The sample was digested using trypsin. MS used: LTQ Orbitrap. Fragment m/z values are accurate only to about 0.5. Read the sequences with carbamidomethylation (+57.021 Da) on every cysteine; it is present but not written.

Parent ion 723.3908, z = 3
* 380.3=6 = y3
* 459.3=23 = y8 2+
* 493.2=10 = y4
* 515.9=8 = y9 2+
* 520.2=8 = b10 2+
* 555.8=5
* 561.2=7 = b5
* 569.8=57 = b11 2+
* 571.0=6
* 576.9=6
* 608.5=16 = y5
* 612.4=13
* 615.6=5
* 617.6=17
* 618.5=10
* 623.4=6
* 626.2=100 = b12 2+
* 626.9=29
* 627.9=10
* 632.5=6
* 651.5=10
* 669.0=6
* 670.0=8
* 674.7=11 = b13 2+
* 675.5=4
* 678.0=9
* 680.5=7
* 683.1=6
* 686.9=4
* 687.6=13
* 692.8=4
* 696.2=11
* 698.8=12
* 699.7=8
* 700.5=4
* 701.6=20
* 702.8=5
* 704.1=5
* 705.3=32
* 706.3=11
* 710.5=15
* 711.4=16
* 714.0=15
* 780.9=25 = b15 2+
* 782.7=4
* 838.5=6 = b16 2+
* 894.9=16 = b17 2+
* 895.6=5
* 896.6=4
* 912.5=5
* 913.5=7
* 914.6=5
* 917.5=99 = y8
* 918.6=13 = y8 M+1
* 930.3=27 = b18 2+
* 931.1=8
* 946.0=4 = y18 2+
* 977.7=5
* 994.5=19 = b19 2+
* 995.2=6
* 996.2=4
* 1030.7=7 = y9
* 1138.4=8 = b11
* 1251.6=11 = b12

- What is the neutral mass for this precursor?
  Using (m/z − 1.00728) × 3, the mass is 2167.151 Da.

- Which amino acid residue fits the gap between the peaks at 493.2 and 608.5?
  The peaks are 115.3 apart, matching aspartate (D) with residue mass 115.0.

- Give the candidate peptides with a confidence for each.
  NYPEGHQAAAVLPVLDLAQR[+6.0201]
Confidence: firm

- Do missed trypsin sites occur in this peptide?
  No missed sites.

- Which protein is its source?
  NADH dehydrogenase [ubiquinone] flavoprotein 2, mitochondrial (Ndufv2, Q9D6J6), residues 68 to 87.